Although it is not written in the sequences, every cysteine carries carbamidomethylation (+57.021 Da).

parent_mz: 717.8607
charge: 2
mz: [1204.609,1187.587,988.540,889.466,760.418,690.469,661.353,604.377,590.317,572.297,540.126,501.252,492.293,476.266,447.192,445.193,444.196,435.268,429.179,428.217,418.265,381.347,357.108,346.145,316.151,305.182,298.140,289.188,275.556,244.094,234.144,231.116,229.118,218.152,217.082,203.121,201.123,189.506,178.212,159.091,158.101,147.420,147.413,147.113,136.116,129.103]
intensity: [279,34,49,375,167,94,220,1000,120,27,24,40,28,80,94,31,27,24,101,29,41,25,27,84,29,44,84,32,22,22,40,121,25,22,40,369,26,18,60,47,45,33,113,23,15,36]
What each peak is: [(889.466, "y9"), (203.121, "a2"), (1204.609, "y12"), (661.353, "y7"), (760.418, "y8"), (231.116, "b2"), (590.317, "y6"), (429.179, "b4-H2O"), (447.192, "b4"), (346.145, "b3"), (298.140, "int(VDT-H2O)"), (988.540, "y10"), (305.182, "y3"), (418.265, "y4"), (217.082, "int(DT)"), (234.144, "y2"), (129.103, "y1-H2O"), (1187.587, "y12-NH3"), (445.193, "int(DTVE)"), (316.151, "int(VDT)"), (572.297, "y6-H2O"), (201.123, "int(TV)"), (229.118, "int(VE)"), (147.113, "y1"), (244.094, "int(AGD)")]
Proposed peptide: MVDTVEVAGDLASK, probability 0.99
Modifications: none; Formula: C60H103N15O23S; Calculated monoisotopic mass: 1433.7072 Da; Error: -0.2 ppm; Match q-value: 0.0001; Protein match: Succinate--CoA ligase [ADP-forming] subunit beta, mitochondrial (LOC113493526, A0A7E5VGA9); Taxon: Trichoplusia ni; Precursor neutral mass: 1433.707 Da

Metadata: Organisms in this study: Spodoptera frugiperda and Trichoplusia ni. Recorded for this sample: strain: High Five; material: cells; extract: tryptic peptides, high pH reversed-phase prefractionated; method: MaxQuant Andromeda peak list, HCD FTMS. The sample was digested using trypsin. Fragments with a clear isotope pattern were recalculated as singly charged ions.